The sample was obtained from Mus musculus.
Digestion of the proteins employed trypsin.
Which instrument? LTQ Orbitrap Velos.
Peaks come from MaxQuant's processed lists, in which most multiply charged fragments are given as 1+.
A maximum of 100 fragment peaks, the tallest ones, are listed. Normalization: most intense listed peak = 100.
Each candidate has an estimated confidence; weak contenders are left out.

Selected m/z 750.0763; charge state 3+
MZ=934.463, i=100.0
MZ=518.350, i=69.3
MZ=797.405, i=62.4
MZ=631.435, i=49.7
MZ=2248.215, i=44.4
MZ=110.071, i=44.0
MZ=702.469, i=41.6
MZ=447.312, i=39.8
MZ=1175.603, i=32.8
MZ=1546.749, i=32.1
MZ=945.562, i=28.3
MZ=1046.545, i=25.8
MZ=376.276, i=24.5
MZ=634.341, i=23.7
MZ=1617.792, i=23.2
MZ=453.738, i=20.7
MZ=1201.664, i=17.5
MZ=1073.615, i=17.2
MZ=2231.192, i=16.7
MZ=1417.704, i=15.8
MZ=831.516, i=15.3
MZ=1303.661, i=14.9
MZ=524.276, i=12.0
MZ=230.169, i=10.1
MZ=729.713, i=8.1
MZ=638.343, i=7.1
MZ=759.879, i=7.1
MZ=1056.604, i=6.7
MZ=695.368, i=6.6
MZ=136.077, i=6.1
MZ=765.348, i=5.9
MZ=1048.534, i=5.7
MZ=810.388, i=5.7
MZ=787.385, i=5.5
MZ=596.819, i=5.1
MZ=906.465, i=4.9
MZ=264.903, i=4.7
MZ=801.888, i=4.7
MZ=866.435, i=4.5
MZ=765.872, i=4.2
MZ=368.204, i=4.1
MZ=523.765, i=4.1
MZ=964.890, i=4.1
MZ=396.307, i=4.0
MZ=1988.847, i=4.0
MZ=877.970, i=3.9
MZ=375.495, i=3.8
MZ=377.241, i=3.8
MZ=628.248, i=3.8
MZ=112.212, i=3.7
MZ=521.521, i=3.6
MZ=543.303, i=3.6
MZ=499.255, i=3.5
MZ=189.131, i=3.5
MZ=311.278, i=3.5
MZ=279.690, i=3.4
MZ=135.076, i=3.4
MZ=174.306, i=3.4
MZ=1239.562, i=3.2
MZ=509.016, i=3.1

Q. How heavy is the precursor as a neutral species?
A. That works out to 2247.207 Da: (m/z − 1.00728) × 3.

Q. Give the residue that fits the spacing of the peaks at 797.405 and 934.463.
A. Gap of 137.058 observed, consistent with residue mass 137.059 for histidine (H).

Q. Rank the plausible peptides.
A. (+229.16)-FQEYHIQQNEALAAK(+229.16) (0.99)

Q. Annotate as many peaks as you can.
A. 110.071 is immonium H, 136.077 is immonium Y, 230.169 is whole tag, 376.276 is y1, 377.241 is b1, 447.312 is y2, 518.350 is y3, 524.276 is b6²⁺, 631.435 is y4, 634.341 is b3, 702.469 is y5, 797.405 is b4, 831.516 is y6, 906.465 is a5, 934.463 is b5, 945.562 is y7, 1073.615 is y8, 1175.603 is b7, 1201.664 is y9, 1303.661 is b8, 1417.704 is b9, 1546.749 is b10, 1617.792 is b11, 2248.215 is precursor

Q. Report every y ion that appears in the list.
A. y1, y2, y3, y4, y5, y6, y7, y8 and y9.

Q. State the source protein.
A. Mitochondrial import inner membrane translocase subunit Tim9 (Timm9, Q9WV98), residues 67 to 81.